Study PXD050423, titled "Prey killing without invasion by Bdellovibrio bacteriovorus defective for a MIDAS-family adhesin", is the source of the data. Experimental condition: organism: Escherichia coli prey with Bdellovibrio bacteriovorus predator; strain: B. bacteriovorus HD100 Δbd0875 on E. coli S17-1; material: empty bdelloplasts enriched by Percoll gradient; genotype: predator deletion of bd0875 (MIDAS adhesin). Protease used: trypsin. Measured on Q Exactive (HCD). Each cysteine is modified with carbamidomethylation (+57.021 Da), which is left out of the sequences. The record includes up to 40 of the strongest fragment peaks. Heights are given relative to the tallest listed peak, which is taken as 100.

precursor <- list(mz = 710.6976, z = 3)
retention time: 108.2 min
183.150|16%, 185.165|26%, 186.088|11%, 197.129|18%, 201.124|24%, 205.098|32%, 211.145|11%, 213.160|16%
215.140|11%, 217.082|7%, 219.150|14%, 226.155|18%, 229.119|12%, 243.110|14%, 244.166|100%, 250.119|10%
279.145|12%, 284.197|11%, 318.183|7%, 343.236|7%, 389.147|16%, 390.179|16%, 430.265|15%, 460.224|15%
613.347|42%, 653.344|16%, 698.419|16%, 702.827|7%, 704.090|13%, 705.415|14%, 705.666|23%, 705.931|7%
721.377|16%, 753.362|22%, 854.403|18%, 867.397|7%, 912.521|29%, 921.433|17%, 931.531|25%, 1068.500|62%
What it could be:
- FGGQILDTVDIENYISVPK + a sodium ion in place of a proton (+21.982 Da) (site open), probability 40%
Precursor neutral mass: 2129.071 Da
Labelled peaks: 244.166 y2+ | 1068.500 b10+ | 205.098 b2+ | 753.362 b7+ | 226.155 y2-H2O+ | 854.403 b8+ | 390.179 b4+ | 430.265 y4+ | 243.110 GGQ internal | 343.236 y3+